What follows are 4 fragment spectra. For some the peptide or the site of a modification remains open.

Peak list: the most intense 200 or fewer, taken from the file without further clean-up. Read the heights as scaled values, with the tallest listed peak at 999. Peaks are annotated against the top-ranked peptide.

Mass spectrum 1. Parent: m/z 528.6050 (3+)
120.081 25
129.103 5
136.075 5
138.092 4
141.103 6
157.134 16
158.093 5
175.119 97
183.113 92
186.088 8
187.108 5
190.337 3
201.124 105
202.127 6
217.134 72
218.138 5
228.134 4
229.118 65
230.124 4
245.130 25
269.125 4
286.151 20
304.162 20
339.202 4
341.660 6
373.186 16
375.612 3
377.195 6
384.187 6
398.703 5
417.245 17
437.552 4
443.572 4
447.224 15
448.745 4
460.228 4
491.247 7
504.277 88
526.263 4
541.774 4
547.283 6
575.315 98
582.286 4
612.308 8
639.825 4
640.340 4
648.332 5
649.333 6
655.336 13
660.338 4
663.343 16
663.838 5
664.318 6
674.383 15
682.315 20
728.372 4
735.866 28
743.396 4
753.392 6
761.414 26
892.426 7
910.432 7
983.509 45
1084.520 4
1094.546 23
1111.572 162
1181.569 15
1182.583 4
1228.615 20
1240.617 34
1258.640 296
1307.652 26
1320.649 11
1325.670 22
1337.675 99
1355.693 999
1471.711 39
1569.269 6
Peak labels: none
Possible peptides: none found
Observed mass: 1582.793 Da

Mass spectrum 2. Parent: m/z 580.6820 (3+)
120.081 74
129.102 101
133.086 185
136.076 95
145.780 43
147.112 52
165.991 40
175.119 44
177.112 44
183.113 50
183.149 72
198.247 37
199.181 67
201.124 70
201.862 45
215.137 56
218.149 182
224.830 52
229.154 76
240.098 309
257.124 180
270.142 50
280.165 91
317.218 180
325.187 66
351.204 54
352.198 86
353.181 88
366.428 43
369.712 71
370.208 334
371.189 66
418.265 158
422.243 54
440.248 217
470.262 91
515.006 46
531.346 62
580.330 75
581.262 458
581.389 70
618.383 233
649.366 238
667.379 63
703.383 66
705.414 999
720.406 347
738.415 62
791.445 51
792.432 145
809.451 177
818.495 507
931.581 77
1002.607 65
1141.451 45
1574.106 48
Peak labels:
ion	m/z
y1 +K	147.112
y2 +A	218.149
y3 +V	317.218
y4 +T	418.265
y5 +L	531.346
y6 +S	618.383
y7 +S	705.414
y8 +L	818.495
y9 +L	931.581
y10 +A	1002.607
b2 +(+57.02)-QA	257.124
b3 +L	370.208
b6 +PLS	667.379
b7 +A	738.415
b8 +A	809.451
y1-H2O	129.102
y2-NH3	201.124
b2-NH3	240.098
b3-H2O	352.198
b3-NH3	353.181
b6-H2O	649.366
b7-H2O	720.406
b8-H2O	791.445
b8-NH3	792.432
internal LT	215.137
internal PLSAA	440.248
Possible peptides:
* (+57.02)-QALPLSAALLSSLTVAK - 60%
Observed mass: 1739.024 Da

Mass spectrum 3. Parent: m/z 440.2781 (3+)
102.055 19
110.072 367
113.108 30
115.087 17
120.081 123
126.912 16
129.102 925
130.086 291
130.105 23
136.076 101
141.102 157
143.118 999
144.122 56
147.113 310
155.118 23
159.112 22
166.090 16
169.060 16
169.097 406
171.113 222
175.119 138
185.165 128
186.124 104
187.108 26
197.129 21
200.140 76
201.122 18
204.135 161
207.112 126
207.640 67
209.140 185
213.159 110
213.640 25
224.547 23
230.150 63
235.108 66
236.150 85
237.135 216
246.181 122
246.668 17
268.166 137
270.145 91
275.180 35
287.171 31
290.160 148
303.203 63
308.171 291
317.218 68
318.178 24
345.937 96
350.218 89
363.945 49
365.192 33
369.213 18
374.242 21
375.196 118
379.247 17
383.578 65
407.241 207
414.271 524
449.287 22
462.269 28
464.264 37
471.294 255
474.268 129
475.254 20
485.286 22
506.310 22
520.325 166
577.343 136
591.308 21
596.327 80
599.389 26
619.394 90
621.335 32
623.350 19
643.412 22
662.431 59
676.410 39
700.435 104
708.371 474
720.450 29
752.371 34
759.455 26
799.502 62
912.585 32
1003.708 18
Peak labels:
ion	m/z
y1 +K	147.113
y2 +V	246.181
y3 +A	317.218
y3^2	159.112
y4 +P	414.271
y4^2	207.640
y5 +K(+57.02)	599.389
y6 +T	700.435
y7 +V	799.502
y8 +L	912.585
y10^3 +HV	383.578
b2 +GI	171.113
b3 +H	308.171
b4 +V	407.241
b5 +L	520.325
b6 +V	619.394
y1-H2O	129.102
y1-NH3	130.086
b3-H2O	290.160
a2	143.118
a4	379.247
internal PA-CO	141.102
internal PA	169.097
internal VL-CO	185.165
internal VT	201.122
internal HV-CO	209.140
internal VL	213.159
internal HV	237.135
internal PAV	268.166
internal TK(+57.02)	287.171
internal IHV	350.218
internal HVLV	449.287
immonium H	110.072
y1-H2O iso1	130.105
a2 iso1	144.122
Possible peptides:
* GIHVLVTK(+57.02)PAVK - 75%
Observed mass: 1317.812 Da

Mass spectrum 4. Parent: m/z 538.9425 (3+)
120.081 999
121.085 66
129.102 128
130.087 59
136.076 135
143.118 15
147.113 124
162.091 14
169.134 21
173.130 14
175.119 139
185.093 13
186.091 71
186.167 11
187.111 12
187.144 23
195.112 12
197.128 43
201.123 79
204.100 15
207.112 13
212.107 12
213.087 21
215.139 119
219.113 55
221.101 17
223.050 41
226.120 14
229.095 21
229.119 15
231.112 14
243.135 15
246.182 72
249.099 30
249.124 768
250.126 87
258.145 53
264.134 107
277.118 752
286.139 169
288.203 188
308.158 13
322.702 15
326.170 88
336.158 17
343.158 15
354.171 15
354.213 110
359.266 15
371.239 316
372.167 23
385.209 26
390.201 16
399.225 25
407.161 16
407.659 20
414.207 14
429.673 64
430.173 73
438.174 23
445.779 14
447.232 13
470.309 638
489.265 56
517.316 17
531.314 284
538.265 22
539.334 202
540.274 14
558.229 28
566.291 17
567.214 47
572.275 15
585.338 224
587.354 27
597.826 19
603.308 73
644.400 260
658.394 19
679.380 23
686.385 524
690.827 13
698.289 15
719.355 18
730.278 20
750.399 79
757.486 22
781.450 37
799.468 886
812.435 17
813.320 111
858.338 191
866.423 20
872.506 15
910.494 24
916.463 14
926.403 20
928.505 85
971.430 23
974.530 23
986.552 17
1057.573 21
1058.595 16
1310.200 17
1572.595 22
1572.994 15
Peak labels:
ion	m/z
y1 +K	147.113
y2 +V	246.182
y3 +I	359.266
y5 +GD	531.314
y6 +L	644.400
y6^2	322.702
y7 +L	757.486
y8 +D	872.506
y9 +N	986.552
y10 +A	1057.573
y11^2 +H	597.826
b4	558.229
b7 +AND	858.338
b7^2	429.673
b8 +L	971.430
y1-H2O	129.102
y1-NH3	130.087
a2	264.134
immonium Y	136.076
Possible peptides:
* (+57.02)-AYEHANDLLGDIVK - 65%
Observed mass: 1613.806 Da

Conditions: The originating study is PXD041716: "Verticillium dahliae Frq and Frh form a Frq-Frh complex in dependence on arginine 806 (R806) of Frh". Organism of origin: Verticillium dahliae JR2. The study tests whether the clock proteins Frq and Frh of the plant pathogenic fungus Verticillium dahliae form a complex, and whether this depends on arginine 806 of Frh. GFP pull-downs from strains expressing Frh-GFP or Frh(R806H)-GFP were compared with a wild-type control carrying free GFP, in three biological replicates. The protein sample was treated with trypsin for digestion. Note that the instrument was Q Exactive HF. The software merged each recognised isotope cluster into one peak at charge 1.